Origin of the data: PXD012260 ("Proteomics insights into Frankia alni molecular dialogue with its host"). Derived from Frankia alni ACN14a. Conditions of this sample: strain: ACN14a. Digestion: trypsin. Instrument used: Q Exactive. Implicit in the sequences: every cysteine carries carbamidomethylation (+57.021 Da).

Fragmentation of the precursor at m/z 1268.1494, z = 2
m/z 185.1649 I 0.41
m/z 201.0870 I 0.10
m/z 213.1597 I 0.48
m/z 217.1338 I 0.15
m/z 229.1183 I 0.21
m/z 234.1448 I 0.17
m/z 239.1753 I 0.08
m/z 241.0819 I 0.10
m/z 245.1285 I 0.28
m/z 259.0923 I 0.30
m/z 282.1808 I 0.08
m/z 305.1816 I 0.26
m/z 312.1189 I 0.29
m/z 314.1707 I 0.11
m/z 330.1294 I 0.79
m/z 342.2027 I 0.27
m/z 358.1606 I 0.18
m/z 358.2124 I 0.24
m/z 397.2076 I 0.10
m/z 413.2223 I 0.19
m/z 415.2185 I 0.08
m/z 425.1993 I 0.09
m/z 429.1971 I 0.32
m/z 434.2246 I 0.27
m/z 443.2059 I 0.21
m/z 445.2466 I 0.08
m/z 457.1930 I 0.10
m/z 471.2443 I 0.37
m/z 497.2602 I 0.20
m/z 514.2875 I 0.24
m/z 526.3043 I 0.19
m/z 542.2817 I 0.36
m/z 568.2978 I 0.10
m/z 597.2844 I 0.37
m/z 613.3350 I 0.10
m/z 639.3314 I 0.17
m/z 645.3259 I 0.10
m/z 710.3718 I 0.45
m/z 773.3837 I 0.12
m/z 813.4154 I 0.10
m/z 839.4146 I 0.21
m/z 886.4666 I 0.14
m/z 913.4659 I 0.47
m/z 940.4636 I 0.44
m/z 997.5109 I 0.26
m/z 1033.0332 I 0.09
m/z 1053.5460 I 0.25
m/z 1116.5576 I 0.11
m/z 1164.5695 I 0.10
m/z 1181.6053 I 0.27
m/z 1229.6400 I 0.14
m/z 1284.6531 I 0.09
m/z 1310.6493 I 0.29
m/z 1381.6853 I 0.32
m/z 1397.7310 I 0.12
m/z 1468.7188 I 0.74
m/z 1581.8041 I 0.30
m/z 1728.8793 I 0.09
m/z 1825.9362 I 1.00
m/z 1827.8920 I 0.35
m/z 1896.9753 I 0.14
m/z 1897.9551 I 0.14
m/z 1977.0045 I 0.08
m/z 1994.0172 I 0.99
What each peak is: 185.1649 is a2, 201.0870 is int EA, 213.1597 is b2, 217.1338 is int PF-CO, 229.1183 is int VE, 234.1448 is y2, 241.0819 is int EE-H2O, 245.1285 is int PF, 259.0923 is int EE, 305.1816 is y3, 312.1189 is int EEA-H2O, 330.1294 is int EEA, 342.2027 is b3, 358.1606 is int VEE, 358.2124 is int PFL, 429.1971 is int VEEA, 434.2246 is y4, 445.2466 is int PFLS, 471.2443 is b4, 514.2875 is a5, 526.3043 is int PAPFL, 542.2817 is b5, 597.2844 is y5, 613.3350 is int PAPFLS, 639.3314 is b6, 645.3259 is int PFLSAE, 710.3718 is b7, 839.4146 is y7, 913.4659 is y16++, 940.4636 is y8, 997.5109 is y18++, 1033.0332 is y19++, 1053.5460 is y9, 1164.5695 is y10-NH3, 1181.6053 is y10, 1310.6493 is y11, 1381.6853 is y12, 1468.7188 is y13, 1581.8041 is y14, 1728.8793 is y15, 1825.9362 is b17, 1896.9753 is y17, 1994.0172 is y18
Ranking:
1. LVEEAPAPFLSAEQLTELYEASK (prob. 99%)
Chemical formula: C115H179N25O39
Monoisotopic mass: 2534.2792 Da
Mass error: +2.0 ppm
Bonds covered: 20 of 22
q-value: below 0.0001
Observed mass: 2534.284 Da